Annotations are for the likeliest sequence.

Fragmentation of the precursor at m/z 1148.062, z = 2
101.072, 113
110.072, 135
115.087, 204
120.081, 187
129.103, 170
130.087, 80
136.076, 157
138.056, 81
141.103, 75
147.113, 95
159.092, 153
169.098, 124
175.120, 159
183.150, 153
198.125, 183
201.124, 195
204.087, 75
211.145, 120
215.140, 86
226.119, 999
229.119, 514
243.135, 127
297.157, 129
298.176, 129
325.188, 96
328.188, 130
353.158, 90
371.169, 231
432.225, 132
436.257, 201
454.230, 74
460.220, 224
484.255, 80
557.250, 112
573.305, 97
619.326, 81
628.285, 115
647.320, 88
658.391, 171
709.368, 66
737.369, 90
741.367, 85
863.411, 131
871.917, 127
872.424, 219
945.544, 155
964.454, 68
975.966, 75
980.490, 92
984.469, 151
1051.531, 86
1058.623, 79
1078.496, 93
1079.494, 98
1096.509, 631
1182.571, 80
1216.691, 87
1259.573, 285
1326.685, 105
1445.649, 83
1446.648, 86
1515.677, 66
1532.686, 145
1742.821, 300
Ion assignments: y3 (371.169), y4 (557.250), y5 (628.285), y6 (741.367), y9 (1096.509), y10 (1259.573), y11 (1445.649), y12 (1532.686), y14 (1742.821), y14^2 (871.917), y16^2 (984.469), b2 (229.119), b3 (328.188), y3-H2O (353.158), y9-H2O (1078.496), y16-NH3^2 (975.966), a2 (201.124), int PL-CO (183.150), int PQ-CO (198.125), int PL (211.145), int EL-CO (215.140), int PQ (226.119), int EL (243.135), int PLS (298.176), int VPQ (325.188), int PQPL (436.257), int EVPQ (454.230), int PLSW (484.255), int PLSWY (647.320), int PQPLSW (709.368), imm Q (101.072), imm H (110.072), imm Y (136.076), imm W (159.092), y14^2 isotope (872.424), y9-H2O isotope (1079.494), y11 isotope (1446.648)
Plausible peptides:
* VEVPQPLSWYPEELAWHTN	very high, 99%
Modified residues: none
Molecular formula: C108H151N25O31
Monoisotopic mass: 2294.1008 Da
Matched intensity: 68%
Bonds covered: 11 of 18
Protein match: RNA cytosine C(5)-methyltransferase NSUN2 (NSUN2, Q08J23)
Position in protein: 112-130
Species: Homo sapiens
Measured neutral mass: 2294.109 Da
Residues whose order the peaks leave open: V1-E2, P4-Q5, P6-L7, P11-E13, H17-N19

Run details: Sample origin: Homo sapiens. Sample details: material: bladder tissue; method: LC-MS/MS, Q Exactive HF. Ions fragmented via HCD.